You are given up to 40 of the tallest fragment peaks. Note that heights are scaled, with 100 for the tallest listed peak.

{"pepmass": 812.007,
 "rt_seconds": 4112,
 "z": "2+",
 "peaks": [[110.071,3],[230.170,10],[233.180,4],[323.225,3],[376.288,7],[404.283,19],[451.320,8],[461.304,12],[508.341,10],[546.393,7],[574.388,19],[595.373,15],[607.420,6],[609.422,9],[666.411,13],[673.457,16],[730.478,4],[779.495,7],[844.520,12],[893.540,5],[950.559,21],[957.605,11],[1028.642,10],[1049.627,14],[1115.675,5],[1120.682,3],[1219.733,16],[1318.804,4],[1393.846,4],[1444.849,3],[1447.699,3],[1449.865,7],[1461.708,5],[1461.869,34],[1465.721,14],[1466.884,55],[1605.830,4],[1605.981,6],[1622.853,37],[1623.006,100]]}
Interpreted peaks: 1623.01 -> precursor | 950.56 -> y7 | 574.39 -> b3 | 404.28 -> b1 | 673.46 -> b4 | 1219.73 -> y10 | 595.37 -> y3 | 1049.63 -> y8 | 666.41 -> y4 | 844.52 -> b6 | 461.30 -> b2 | 957.61 -> b7 | 1028.64 -> b8 | 508.34 -> y2 | 451.32 -> y1 | 546.39 -> a3 | 376.29 -> a1 | 779.50 -> y5 | 1115.68 -> b9 | 893.54 -> y6 | 730.48 -> b5
Leading candidate: [+304.2071]-VGIVGNLASGK[+304.2071] (very strong, 99%)
Mods: a TMTpro tag on the N-terminus and a TMTpro tag on K11 | Theoretical neutral mass: 1622.0012 Da | Backbone bonds with an ion: 10 of 10 | Organism: Rattus norvegicus | Measured neutral mass: 1621.999 Da | Residues whose order the peaks leave open: none

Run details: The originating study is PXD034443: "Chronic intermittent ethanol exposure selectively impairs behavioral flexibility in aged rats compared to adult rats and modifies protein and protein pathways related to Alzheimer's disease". Species of origin: Rattus norvegicus. Experimental condition: material: hippocampus; time: young adult (8 weeks old at start); tmt mix: ethanol gavage and water gavage rats; fraction: 18. Protein digestion was performed with trypsin. The data come from Q Exactive HF.